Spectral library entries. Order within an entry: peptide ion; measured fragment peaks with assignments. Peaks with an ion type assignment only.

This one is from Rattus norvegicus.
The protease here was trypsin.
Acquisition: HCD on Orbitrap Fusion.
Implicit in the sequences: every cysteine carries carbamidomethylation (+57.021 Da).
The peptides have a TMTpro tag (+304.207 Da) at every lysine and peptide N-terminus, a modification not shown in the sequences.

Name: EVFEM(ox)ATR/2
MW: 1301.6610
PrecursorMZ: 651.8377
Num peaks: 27
120.081 3 immonium F
157.108 1 y1-H2O+
158.092 5 y1-NH3+
175.119 18 y1+
259.140 9 y2-NH3+
276.167 3 y2+
305.214 4 tag ion
330.177 2 y3-NH3+
347.204 7 y3+
406.262 3 a1+
430.241 17 y4-CH4SO+
434.257 13 b1+
494.239 2 y4+
505.330 6 a2+
533.325 14 b2+
559.283 2 y5-CH4SO+
619.838 100 parent-CH4SO++
680.394 10 b3+
706.352 3 y6-CH4SO+
781.441 5 a4+
805.420 8 y7-CH4SO+
809.436 10 b4+
892.473 4 b5-CH4SO+
963.510 3 b6-CH4SO+
1009.507 3 b6-H2O+
1110.543 2 b7-H2O+
1111.545 2 b7-H2O+ isotope
Match probability: 99%

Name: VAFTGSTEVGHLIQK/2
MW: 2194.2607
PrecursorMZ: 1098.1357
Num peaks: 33
195.088 7 int(GH)
305.214 63 tag ion
308.171 11 int(GHL)
376.288 36 a1+
404.283 100 b1+
447.325 8 a2+
451.320 81 y1+
475.320 74 b2+
561.367 8 y2-H2O+
562.352 15 y2-NH3+
579.378 46 y2+
594.392 9 a3+
622.388 38 b3+
692.463 38 y3+
695.868 16 b11++
723.435 18 b4+
752.409 21 b12++
780.456 9 b5+
805.546 33 y4+
839.493 8 a6+
867.489 7 b6+
942.603 21 y5+
968.538 9 b7+
999.625 32 y6+
1079.573 9 b8-H2O+
1168.649 7 a9+
1196.646 21 b9+
1253.669 25 b10+
1362.733 17 a11+
1390.725 30 b11+
1472.843 7 y11+
1503.813 11 b12+
1791.982 10 y14+
Match probability: 99%

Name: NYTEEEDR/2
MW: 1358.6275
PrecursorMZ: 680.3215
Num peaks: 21
158.092 15 y1-NH3+
175.119 100 y1+
273.119 9 y2-NH3+
290.146 44 y2+
305.214 11 tag ion
391.262 3 a1+
402.163 4 y3-NH3+
419.188 16 y3+
419.257 17 b1+
548.231 22 y4+
554.326 4 a2+
582.321 13 b2+
671.316 5 parent-H2O++
677.274 5 y5+
683.368 6 b3+
778.320 3 y6+
812.410 15 b4+
941.385 6 y7+
941.451 11 b5+
1070.496 6 b6+
1185.513 4 b7+
Match probability: 99%